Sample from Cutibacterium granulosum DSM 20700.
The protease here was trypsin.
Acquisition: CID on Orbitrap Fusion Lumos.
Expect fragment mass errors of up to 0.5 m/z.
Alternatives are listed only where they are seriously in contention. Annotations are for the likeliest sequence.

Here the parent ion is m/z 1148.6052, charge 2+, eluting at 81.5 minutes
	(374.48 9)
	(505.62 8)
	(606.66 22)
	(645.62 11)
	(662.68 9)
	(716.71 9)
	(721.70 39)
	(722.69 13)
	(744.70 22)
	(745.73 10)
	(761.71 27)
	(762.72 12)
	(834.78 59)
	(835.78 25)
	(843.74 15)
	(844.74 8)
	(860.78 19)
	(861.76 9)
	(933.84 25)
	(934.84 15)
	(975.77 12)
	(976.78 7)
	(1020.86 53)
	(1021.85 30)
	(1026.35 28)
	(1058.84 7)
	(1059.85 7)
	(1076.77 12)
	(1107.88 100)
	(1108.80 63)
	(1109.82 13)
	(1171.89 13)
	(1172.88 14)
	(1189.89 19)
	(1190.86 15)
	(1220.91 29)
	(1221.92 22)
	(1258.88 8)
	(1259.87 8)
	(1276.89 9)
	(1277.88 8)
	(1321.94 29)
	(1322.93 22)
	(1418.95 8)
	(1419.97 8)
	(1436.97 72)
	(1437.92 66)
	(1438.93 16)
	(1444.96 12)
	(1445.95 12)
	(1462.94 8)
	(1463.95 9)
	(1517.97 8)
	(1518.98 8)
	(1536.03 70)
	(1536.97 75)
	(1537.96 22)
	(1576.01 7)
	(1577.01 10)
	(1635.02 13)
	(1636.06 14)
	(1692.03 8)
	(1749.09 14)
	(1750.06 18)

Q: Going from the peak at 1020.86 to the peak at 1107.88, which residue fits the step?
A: It works out to 87.02, which fits serine (S) (residue mass 87.03).

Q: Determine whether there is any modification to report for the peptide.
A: No, none to report.

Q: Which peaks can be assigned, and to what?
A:
  374.48 y4
  505.62 y5 +M
  606.66 y6 +T
  721.70 y7 +D
  834.78 y8 +L
  933.84 y9 +V
  1020.86 y10 +S
  1107.88 y11 +S
  1220.91 y12 +L
  1321.94 y13 +T
  1436.97 y14 +D
  1536.03 y15 +V
  1635.02 y16 +V
  1749.09 y17 +N
  662.68 b6
  761.71 b7 +V
  860.78 b8 +V
  975.77 b9 +D
  1076.77 b10 +T
  1189.89 b11 +L
  1276.89 b12 +S
  1462.94 b14 +SV
  1576.01 b15 +L
  1418.95 y14-18
  1419.97 y14-17
  1517.97 y15-18
  645.62 b6-17
  744.70 b7-17
  843.74 b8-17
  1058.84 b10-18
  1171.89 b11-18
  1172.88 b11-17
  1258.88 b12-18
  1259.87 b12-17
  1444.96 b14-18
  1445.95 b14-17
  722.69 y7 13C
  745.73 b7-17 13C
  762.72 b7 13C
  835.78 y8 13C
  844.74 b8-17 13C
  861.76 b8 13C
  934.84 y9 13C
  976.78 b9 13C
  1021.85 y10 13C
  1108.80 y11 13C
  1190.86 b11 13C
  1221.92 y12 13C
  1277.88 b12 13C
  1322.93 y13 13C
  1437.92 y14 13C
  1463.95 b14 13C
  1536.97 y15 13C
  1636.06 y16 13C
  1750.06 y17 13C

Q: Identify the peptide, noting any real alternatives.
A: VFLGMNVVDTLSSVLDTMGVAK
Probability: 0.99
Alternative assignments: n/a

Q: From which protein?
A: Methylmalonyl-CoA mutase small subunit (H641_07692, U1GBT3), residues 614 to 635 (shared; other genes: 1).

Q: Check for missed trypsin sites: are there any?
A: None present.

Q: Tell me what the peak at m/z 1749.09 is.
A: mz=1749.09; ion=y17; description=the last 17 residues (NVVDTLSSVLDTMGVAK), charge 1+

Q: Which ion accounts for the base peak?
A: The peak at m/z 1107.88 is assigned to y11, which represents the last 11 residues (SSVLDTMGVAK), charge 1+.